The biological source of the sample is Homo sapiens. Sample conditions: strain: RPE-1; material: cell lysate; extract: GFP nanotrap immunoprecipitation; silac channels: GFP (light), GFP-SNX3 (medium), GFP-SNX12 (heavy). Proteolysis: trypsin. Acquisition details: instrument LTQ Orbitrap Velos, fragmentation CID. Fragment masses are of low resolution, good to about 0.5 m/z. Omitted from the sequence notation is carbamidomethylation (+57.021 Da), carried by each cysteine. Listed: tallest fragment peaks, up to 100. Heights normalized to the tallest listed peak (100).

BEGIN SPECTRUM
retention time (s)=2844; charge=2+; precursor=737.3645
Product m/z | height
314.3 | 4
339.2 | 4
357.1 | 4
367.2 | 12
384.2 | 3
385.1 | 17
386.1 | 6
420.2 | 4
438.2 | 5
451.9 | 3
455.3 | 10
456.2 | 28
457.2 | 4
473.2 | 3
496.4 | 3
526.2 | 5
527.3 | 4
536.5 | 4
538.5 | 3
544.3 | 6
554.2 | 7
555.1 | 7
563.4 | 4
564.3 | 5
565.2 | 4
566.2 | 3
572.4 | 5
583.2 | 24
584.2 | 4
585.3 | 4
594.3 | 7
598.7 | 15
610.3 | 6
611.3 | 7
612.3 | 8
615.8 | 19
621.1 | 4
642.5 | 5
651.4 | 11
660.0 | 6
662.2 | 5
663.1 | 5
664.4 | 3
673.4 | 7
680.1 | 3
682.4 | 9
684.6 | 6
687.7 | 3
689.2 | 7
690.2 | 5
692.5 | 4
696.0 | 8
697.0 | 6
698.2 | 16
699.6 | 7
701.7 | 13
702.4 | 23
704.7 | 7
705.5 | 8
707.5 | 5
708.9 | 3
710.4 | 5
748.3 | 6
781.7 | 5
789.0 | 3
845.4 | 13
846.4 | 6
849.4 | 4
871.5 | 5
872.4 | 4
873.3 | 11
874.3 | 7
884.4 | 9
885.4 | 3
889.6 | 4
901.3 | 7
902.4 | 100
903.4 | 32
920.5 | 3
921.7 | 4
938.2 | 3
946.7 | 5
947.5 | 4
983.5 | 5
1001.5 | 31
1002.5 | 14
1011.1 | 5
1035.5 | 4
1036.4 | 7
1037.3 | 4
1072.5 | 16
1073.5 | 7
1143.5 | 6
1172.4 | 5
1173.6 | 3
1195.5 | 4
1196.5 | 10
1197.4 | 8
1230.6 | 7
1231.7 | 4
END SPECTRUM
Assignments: y3 (420.2), y4 (583.2), y5 (698.2), y6 (845.4), y7 (902.4), y8 (1001.5), y9 (1072.5), y10 (1143.5), y11 (1230.6), y11++ (615.8), b5 (473.2), y7-H2O (884.4), y8-H2O (983.5), b4-NH3 (385.1), b5-NH3 (456.2), b6-H2O (554.2), b6-NH3 (555.1), b7-H2O (611.3), b7-NH3 (612.3), b9-H2O (873.3), b10-H2O (1036.4), b11-H2O (1172.4), b4-NH3 iso1 (386.1), b5-NH3 iso1 (457.2), y4 iso1 (584.2), y6 iso1 (846.4), y7 iso1 (903.4), y8 iso1 (1002.5), y9 iso1 (1073.5), b11-H2O iso1 (1173.6), y11 iso1 (1231.7)
Putative peptide: QDSAAVGFDYK[+8.0142]EK[+8.0142] - 99%
Mods: a heavy SILAC label on K11 and a heavy SILAC label on K13
Monoisotopic mass: 1472.7118 Da
Cleavages seen: 9 of 12
Protein match: Src substrate cortactin (CTTN, Q14247)
Position in protein: 280-292
Observed mass: 1472.714 Da
Order taken from the database: Q1-D2, K11-K13